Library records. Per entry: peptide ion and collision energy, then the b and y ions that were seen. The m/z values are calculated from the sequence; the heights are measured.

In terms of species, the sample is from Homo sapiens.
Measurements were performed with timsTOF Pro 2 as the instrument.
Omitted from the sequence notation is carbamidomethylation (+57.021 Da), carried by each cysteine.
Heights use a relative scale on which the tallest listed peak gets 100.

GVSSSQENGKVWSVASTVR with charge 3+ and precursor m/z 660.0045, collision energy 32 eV
462.267 → 75.00 y4 / 533.304 → 94.34 y5 / 630.304 → 77.29 b12^2 / 632.373 → 64.79 y6 / 652.359 → 57.96 y12^2 / 675.294 → 62.50 b7
716.881 → 77.29 y13^2 / 719.405 → 82.96 y7 / 780.910 → 100.00 y14^2 / 824.426 → 88.62 y15^2 / 867.942 → 89.79 y16^2 / 905.484 → 61.38 y8
911.458 → 50.00 y17^2 / 1004.552 → 75.00 y9 / 1073.522 → 26.15 b11

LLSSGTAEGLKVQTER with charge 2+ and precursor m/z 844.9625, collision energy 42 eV
227.175 → 100.00 b2 / 405.209 → 43.02 y3 / 458.261 → 53.47 b5 / 533.268 → 32.57 y4 / 630.346 → 70.95 b7 / 632.336 → 55.81 y5
759.388 → 63.96 b8 / 760.431 → 74.41 y6 / 816.410 → 43.02 b9 / 873.515 → 59.33 y7 / 929.494 → 36.04 b10 / 930.537 → 84.86 y8
1057.589 → 23.25 b11 / 1059.579 → 38.38 y9 / 1130.616 → 68.60 y10 / 1156.657 → 69.78 b12 / 1231.664 → 83.74 y11 / 1288.686 → 56.98 y12
1375.718 → 11.63 y13 / 1462.750 → 69.78 y14

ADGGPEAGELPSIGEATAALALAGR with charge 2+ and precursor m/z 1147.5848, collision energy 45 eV
487.299 → 98.24 y5 / 671.420 → 100.00 y7 / 897.395 → 66.65 b10 / 1100.606 → 89.45 y12 / 1194.564 → 68.41 b13 / 1397.775 → 61.43 y15

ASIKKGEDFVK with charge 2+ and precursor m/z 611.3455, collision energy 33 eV
393.250 → 100.00 y3 / 508.277 → 17.46 y4 / 694.341 → 73.00 y6 / 822.436 → 80.96 y7 / 829.441 → 49.19 b8 / 950.531 → 44.43 y8
976.510 → 84.13 b9 / 1075.578 → 68.26 b10

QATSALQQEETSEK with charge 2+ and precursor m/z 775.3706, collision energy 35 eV
459.220 → 69.48 b5 / 722.320 → 35.60 y6 / 850.379 → 76.27 y7 / 978.437 → 100.00 y8 / 1086.506 → 35.60 b10 / 1091.521 → 76.27 y9
1162.559 → 93.21 y10 / 1249.591 → 72.90 y11 / 1350.638 → 89.84 y12

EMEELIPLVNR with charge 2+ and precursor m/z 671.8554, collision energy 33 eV
261.090 → 10.11 b2 / 289.162 → 9.00 y2 / 388.230 → 6.63 y3 / 390.133 → 14.70 b3 / 501.314 → 9.32 y4 / 519.176 → 13.59 b4
598.367 → 100.00 y5 / 632.260 → 27.49 b5 / 711.451 → 31.91 y6 / 745.344 → 11.06 b6 / 824.535 → 19.75 y7 / 953.578 → 15.16 y8
955.480 → 1.58 b8 / 1082.620 → 11.06 y9 / 1168.592 → 6.79 b10 / 1213.661 → 1.74 y10